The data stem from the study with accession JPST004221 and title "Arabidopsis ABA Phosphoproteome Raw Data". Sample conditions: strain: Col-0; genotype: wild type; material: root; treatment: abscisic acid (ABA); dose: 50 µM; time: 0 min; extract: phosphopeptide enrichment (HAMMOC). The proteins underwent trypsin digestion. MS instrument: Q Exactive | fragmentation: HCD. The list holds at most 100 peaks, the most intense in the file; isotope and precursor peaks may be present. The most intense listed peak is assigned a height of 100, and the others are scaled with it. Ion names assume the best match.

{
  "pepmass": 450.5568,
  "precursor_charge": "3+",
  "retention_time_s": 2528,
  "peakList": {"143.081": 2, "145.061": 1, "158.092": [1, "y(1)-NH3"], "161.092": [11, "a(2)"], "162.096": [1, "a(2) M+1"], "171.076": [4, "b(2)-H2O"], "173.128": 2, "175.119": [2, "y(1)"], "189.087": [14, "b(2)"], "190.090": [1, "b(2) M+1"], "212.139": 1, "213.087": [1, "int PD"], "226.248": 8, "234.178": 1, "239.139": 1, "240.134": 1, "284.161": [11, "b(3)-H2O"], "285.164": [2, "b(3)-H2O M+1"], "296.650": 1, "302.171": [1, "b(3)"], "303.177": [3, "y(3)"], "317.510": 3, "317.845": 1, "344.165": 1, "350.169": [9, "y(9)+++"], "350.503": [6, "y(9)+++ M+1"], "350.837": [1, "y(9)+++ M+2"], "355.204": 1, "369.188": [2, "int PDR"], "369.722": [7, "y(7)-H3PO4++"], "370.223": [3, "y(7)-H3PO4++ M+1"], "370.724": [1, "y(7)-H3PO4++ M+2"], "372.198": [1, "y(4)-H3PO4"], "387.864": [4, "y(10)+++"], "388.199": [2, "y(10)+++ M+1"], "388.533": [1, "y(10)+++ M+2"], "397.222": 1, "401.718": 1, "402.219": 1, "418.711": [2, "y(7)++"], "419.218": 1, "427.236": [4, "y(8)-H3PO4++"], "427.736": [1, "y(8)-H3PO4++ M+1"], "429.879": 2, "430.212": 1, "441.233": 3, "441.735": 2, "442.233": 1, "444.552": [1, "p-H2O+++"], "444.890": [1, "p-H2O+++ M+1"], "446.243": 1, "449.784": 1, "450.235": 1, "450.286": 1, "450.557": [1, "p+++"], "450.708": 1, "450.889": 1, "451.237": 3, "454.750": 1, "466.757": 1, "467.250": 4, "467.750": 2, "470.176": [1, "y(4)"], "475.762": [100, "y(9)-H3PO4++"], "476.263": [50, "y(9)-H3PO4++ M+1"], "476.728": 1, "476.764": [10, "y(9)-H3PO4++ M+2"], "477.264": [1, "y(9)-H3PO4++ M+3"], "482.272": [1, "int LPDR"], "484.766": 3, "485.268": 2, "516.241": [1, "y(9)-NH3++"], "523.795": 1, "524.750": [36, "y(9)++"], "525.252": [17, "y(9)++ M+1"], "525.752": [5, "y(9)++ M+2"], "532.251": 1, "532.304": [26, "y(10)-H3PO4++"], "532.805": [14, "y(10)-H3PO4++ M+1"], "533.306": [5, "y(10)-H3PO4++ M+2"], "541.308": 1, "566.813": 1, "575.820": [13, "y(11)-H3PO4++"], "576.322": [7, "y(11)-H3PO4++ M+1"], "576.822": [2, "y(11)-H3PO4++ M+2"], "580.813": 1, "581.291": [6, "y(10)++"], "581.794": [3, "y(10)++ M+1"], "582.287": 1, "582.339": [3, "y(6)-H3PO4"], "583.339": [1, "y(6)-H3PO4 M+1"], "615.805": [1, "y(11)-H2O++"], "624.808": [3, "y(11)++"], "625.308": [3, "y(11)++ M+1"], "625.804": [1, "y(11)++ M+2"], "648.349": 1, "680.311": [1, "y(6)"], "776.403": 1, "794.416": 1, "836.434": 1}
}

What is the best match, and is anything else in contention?
TSLPDRPIS(ph)AGR, probability 0.99